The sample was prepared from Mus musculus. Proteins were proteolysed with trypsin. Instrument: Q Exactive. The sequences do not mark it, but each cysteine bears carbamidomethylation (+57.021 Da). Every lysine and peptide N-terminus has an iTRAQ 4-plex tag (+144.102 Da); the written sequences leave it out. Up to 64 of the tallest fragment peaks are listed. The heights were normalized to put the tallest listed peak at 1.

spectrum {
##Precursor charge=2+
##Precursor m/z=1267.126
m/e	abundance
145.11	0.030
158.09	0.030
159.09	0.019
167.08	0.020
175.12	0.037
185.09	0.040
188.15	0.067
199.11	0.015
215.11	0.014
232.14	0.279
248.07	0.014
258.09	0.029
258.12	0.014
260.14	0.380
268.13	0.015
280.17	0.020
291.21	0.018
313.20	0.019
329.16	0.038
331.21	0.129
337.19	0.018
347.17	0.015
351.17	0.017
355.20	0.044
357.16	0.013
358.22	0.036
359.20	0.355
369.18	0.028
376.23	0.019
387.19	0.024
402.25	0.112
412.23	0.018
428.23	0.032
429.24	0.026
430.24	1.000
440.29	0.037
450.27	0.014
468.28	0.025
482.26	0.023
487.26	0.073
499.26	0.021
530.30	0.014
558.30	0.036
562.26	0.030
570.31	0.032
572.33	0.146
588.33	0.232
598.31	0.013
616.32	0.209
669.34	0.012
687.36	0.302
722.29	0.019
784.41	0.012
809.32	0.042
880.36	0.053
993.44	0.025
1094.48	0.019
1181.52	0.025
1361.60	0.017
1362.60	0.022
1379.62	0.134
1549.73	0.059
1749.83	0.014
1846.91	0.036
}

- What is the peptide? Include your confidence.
  DVAWAPSIGLPTSTIASCSQDGR (prob. 0.99)

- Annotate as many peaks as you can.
  430.24: b3, 260.14: b1, 359.20: b2, 687.36: b5, 232.14: y2, 588.33: a4, 616.32: b4, 1379.62: y13, 331.21: a2, 402.25: a3, 1549.73: y15, 880.36: y8, 355.20: internal PSIG, 809.32: y7, 185.09: internal PS, 329.16: internal AWA, 175.12: y1, 1846.91: y18, 145.11: whole tag, 158.09: y1-NH3, 562.26: y5, 1181.52: y11, 993.44: y9, 468.28: internal PSIGL, 387.19: internal PTST, 1362.60: y13-NH3, 167.08: internal PS-H2O, 1094.48: y10, 722.29: y6, 159.09: Imm-W, 412.23: b3-H2O, 1361.60: y13-H2O, 199.11: internal PT, 347.17: y3, 215.11: y2-NH3, 258.12: internal AW, 248.07: internal SC, 1749.83: y17, 598.31: b4-H2O, 784.41: b6, 669.34: b5-H2O

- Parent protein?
  Protein SEC13 homolog (Sec13, Q9D1M0), residues 217 to 239.

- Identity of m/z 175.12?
  The peak at m/z 175.12 is the ion y1, which here means the last residue (R), charge 1+.

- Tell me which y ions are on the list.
  y1, y2, y3, y5, y6, y7, y8, y9, y10, y11, y13, y15, y17 and y18.